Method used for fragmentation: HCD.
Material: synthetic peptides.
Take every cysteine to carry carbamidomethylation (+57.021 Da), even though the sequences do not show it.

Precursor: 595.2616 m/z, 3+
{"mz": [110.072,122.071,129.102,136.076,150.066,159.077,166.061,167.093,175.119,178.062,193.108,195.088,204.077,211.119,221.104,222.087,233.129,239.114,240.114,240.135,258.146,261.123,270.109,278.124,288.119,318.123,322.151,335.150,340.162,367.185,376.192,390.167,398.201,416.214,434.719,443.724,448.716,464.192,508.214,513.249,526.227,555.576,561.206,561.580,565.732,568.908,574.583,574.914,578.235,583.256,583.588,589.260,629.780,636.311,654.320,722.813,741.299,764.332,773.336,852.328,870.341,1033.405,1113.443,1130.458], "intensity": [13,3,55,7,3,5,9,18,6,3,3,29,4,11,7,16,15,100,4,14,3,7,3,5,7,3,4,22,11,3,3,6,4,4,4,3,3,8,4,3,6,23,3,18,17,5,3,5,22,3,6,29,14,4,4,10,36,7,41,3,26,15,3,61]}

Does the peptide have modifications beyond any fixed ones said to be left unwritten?
No modification to report.

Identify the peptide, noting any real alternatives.
THTGEKPYEYNECR 0.99

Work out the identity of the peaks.
175.119 [y1], 335.150 [y2], 464.192 [y3], 578.235 [y4], 741.299 [y5], 870.341 [y6], 1033.405 [y7], 1130.458 [y8], 565.732 [y8(2+)], 629.780 [y9(2+)], 722.813 [y11(2+)], 773.336 [y12(2+)], 561.580 [y13(3+)], 239.114 [b2], 340.162 [b3], 526.227 [b5], 654.320 [b6], 376.192 [b7(2+)], 318.123 [y2-NH3], 561.206 [y4-NH3], 852.328 [y6-H2O], 764.332 [y12-H2O(2+)], 221.104 [b2-H2O], 322.151 [b3-H2O], 508.214 [b5-H2O], 636.311 [b6-H2O], 367.185 [b7-H2O(2+)], 448.716 [b8-H2O(2+)], 211.119 [a2], 589.260 [prec-H2O(3+)], 159.077 [internal-TG], 233.129 [internal-PY-CO], 240.135 [internal-EK-H2O], 258.146 [internal-EK], 261.123 [internal-PY], 270.109 [internal-TGE-H2O], 288.119 [internal-TGE], 390.167 [internal-PYE], 416.214 [internal-TGEK], 110.072 [imm(H)], 136.076 [imm(Y)]